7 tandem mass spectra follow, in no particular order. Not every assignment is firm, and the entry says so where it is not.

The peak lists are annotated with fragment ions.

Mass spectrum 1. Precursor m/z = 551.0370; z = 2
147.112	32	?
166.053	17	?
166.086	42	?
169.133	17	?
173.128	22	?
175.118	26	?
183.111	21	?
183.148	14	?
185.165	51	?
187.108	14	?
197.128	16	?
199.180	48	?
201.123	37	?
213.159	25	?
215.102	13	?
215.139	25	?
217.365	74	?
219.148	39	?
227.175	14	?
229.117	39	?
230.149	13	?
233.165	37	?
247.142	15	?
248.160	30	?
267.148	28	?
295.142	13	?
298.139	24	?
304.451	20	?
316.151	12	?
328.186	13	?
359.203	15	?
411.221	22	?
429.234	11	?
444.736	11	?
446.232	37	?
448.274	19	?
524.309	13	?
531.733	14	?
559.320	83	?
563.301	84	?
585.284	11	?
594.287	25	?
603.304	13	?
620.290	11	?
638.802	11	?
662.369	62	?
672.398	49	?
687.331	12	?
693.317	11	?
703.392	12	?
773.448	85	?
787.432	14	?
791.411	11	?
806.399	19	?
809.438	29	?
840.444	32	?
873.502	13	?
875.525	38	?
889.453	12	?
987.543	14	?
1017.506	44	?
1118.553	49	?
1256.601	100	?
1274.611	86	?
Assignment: unassigned

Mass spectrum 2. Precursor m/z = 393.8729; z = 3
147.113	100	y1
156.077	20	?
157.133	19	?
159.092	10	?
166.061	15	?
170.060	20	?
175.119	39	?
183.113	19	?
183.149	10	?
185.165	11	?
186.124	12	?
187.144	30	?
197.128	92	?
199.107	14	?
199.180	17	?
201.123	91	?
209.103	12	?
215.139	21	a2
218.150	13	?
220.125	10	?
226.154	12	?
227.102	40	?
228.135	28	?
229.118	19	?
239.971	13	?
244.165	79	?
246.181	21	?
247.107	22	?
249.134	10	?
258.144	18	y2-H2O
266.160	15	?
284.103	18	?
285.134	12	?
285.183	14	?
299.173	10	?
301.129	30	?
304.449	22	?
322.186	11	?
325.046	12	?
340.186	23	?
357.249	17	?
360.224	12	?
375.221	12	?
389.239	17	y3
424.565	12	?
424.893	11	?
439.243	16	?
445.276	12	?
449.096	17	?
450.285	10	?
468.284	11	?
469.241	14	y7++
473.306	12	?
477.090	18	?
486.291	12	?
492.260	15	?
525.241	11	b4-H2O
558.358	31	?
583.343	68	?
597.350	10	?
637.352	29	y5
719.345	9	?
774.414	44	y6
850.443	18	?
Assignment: EIYHFTLEK (prob. 85%)
Error: -0.3 ppm

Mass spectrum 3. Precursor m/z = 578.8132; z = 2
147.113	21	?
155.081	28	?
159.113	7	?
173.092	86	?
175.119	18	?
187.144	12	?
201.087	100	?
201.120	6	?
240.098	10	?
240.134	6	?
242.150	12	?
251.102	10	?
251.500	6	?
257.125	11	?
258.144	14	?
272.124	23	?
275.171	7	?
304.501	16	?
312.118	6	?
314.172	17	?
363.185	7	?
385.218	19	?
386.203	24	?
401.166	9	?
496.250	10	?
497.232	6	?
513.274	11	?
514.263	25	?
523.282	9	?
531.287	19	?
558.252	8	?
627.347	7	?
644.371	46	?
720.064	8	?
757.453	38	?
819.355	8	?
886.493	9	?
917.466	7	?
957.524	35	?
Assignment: no confident match

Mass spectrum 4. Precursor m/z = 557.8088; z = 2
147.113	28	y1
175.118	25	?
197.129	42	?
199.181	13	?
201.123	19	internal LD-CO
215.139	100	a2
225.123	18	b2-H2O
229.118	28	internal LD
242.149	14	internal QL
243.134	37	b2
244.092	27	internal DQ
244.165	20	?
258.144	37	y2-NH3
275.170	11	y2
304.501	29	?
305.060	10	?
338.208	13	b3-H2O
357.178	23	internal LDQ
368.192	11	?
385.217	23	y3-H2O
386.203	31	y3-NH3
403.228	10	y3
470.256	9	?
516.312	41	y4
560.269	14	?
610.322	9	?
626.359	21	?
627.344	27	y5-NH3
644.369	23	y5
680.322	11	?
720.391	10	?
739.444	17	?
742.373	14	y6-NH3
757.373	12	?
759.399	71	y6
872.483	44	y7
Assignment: ELLDQLQQK (prob. 99%)
Error: +0.1 ppm

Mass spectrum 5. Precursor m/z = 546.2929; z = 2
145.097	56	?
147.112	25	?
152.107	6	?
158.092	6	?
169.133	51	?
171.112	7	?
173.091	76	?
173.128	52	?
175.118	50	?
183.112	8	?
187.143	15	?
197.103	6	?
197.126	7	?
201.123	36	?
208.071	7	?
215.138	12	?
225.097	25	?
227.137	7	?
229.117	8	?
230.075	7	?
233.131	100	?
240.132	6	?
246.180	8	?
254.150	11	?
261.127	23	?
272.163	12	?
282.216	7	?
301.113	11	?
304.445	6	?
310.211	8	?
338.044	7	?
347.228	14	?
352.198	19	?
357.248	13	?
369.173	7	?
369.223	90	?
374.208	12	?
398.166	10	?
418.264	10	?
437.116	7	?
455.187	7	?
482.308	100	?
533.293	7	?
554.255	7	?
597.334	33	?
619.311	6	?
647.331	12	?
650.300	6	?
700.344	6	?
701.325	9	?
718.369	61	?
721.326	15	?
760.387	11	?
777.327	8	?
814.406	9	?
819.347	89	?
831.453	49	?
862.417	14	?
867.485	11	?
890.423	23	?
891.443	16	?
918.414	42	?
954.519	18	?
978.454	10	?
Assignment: no peptide assigned

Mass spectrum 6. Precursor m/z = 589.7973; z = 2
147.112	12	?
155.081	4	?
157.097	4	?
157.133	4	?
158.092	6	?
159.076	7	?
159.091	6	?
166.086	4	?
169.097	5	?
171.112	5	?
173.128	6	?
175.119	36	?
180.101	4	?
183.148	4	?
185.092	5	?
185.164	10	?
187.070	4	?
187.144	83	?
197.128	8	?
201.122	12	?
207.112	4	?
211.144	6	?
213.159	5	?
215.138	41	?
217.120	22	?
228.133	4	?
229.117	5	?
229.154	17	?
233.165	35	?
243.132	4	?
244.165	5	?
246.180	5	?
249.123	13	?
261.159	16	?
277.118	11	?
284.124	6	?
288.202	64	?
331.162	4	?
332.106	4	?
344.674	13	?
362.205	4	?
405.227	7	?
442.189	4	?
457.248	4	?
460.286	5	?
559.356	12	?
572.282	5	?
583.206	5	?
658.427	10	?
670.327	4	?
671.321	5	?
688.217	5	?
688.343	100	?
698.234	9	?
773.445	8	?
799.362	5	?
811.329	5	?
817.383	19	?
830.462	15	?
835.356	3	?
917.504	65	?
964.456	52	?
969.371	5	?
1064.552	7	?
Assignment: unidentified

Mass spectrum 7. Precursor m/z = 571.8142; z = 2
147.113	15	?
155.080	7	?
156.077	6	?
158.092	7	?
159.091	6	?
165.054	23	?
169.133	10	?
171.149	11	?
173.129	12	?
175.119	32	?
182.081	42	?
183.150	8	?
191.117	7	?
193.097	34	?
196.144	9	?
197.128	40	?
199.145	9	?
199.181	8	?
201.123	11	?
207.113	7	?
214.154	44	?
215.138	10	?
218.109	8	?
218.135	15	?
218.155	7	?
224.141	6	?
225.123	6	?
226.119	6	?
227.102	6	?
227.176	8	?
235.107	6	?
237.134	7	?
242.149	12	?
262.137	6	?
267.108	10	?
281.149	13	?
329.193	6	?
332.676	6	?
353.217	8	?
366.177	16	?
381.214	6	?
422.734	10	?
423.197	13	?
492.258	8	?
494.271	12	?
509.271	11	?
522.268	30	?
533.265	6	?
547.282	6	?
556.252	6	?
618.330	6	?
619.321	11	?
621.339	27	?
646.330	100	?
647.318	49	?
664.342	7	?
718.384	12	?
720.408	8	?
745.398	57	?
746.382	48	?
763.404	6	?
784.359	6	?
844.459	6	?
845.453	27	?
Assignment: not identified

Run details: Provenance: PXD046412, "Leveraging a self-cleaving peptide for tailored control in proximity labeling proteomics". The sample derives from Homo sapiens. The study tests a T2A self-cleaving peptide and a non-cleavable mutant as matched controls for TurboID proximity labeling, so that the protein of interest is present in both experimental and control setups. It is applied to find interactors of the glucocorticoid receptor and the SARS-CoV-2 nucleocapsid and NSP7 proteins in doxycycline-inducible human cells. The sample was digested using trypsin. Analysis was carried out on Q Exactive HF. Fragment m/z values are singly charged equivalents where a charge could be assigned, and as recorded otherwise.